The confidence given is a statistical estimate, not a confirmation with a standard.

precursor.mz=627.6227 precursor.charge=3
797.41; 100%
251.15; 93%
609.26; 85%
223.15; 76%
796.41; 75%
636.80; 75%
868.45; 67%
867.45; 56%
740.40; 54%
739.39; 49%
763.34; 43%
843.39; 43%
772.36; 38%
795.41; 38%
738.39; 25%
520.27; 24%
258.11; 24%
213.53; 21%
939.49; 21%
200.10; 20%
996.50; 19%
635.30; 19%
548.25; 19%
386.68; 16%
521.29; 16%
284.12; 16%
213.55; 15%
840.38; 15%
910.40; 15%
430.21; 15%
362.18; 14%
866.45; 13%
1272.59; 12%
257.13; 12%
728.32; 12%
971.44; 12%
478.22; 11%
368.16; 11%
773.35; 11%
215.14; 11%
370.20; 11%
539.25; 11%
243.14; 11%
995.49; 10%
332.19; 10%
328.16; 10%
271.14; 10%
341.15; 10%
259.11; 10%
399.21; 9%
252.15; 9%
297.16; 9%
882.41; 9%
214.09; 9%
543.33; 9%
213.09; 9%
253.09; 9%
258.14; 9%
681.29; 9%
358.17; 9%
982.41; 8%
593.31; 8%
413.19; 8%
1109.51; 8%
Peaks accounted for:
- b2, 251.15
- y2-NH3, 258.14
- y3, 332.19
- b3-H2O, 362.18
- y7 2+, 386.68
- y8-H2O 2+, 413.19
- y5, 520.27
- b5, 609.26
- y6, 635.30
- y12 2+, 636.80
- b12 2+, 681.29
- b7, 763.34
- y7, 772.36
- y8, 843.39
- a8, 882.41
- b8, 910.40
- y9, 971.44
- b10, 1109.51
- y12, 1272.59
Ranking: {"HLENDPGFQAHDTSGQK": "99%"}
Modifications: none
Calculated mass: 1879.8449 Da
Mass error: +0.7 ppm
Intensity explained: 35%
Bonds covered: 9 of 16
Protein's organism: Rattus norvegicus
Neutral mass: 1879.846 Da
Stretches of unproven order: H1-L2, E3-D5, P6-G7, T13-S14, G15-K17

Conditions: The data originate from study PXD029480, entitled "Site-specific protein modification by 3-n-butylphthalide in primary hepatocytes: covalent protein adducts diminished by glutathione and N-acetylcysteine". The sample is from Rattus norvegicus. Proteins were cut into peptides with trypsin. The experiment used Q Exactive HF-X as its mass spectrometer.